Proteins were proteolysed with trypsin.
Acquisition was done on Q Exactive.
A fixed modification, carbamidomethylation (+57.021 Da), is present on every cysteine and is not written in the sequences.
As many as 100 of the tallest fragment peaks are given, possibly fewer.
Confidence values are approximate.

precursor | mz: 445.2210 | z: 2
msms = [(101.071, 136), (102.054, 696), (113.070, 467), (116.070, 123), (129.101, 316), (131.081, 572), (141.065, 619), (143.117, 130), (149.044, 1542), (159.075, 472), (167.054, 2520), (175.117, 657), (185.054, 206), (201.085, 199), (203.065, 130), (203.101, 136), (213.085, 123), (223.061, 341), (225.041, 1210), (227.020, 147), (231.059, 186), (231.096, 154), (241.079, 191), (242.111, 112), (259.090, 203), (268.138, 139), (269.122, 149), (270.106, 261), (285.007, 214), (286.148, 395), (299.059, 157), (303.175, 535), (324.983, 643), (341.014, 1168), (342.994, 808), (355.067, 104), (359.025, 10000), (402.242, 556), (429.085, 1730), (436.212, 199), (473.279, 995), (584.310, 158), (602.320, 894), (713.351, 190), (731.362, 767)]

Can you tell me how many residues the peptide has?
8 residues.

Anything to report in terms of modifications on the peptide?
Nope.

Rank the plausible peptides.
GTEEAVQR (prob. 0.99)

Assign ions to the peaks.
101.071 Imm-Q; 102.054 Imm-E; 131.081 a2; 141.065 b2-H2O; 159.075 b2; 175.117 y1; 270.106 b3-H2O; 286.148 y2-NH3; 303.175 y2; 402.242 y3; 436.212 precursor-H2O²⁺; 473.279 y4; 584.310 y5-H2O; 602.320 y5; 713.351 y6-H2O; 731.362 y6

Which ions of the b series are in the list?
b2.

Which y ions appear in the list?
y1, y2, y3, y4, y5 and y6.

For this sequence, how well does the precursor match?
The m/z should be 445.2223 in theory, so the error is -3.0 ppm.